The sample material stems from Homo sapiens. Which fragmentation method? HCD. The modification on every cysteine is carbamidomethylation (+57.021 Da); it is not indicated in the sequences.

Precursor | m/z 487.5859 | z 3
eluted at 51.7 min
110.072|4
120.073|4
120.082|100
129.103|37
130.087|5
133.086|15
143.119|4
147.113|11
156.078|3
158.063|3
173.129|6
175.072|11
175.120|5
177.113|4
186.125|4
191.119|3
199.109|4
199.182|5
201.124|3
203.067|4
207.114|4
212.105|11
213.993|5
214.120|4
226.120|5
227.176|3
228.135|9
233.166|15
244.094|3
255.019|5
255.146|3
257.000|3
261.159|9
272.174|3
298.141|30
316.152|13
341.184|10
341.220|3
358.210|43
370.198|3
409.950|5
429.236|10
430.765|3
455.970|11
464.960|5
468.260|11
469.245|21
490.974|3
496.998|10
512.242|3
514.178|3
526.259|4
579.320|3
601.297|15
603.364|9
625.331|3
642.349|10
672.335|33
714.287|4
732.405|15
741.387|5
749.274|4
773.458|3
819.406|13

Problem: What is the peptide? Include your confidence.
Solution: N(+0.98)SLLNVFADQPNK, probability 99%

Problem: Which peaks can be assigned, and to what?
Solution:
120.08	immonium F
358.21	y3
129.10	y1-H2O
672.34	y6
298.14	b3-H2O
469.25	y4-NH3
601.30	y5
819.41	y7
316.15	b3
175.07	a2
147.11	y1
468.26	y4-H2O
212.11	internal PN
341.18	y3-NH3
642.35	b6
429.24	b4
261.16	y2
228.14	internal LN
173.13	internal SL-CO
199.18	internal LL-CO
130.09	y1-NH3
226.12	internal QP
186.13	internal NV-CO
203.07	b2
214.12	internal NV
227.18	internal LL
201.12	internal SL
244.09	internal DQ
341.22	internal LLN

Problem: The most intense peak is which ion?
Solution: Ion: immonium F. m/z: 120.082. Corresponds to the immonium ion of phenylalanine.

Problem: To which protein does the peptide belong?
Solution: AMSH-like protease (STAMBPL1, Q96FJ0), residues 220 to 232.